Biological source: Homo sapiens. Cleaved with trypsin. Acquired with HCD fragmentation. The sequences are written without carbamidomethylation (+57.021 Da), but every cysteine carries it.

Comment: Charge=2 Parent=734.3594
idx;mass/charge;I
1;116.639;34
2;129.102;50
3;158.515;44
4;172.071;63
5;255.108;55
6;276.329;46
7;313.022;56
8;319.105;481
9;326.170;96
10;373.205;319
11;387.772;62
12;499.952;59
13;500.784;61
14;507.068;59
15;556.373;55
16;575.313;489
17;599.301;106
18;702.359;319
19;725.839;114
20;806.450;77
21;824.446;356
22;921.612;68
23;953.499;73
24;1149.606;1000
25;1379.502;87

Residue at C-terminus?
K (lysine).

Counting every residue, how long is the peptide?
A total of 13 residues.

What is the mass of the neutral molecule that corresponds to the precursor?
The expression (m/z − 1.00728) × 2 evaluates to 1466.704 Da.

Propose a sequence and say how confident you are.
  NGM[Oxidation]PVEPKPEPEK (99%)

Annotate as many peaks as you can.
y3+ 373.205; y5+ 599.301; y7+ 824.446; y8+ 953.499; y10+ 1149.606; y10++ 575.313; b2+ 172.071; b3+ 319.105; y1-H2O+ 129.102; b3-CH4SO+ 255.108; p-CH4SO++ 702.359; p-NH3++ 725.839; internal PVE 326.170

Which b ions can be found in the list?
b2 and b3.

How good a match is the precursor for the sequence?
The calculated m/z is 734.3610, so the error is -2.2 ppm.

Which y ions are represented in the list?
y3, y5, y7, y8 and y10.

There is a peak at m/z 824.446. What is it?
m/z 824.446 represents y7+, namely the last 7 residues (PKPEPEK), charge 1+.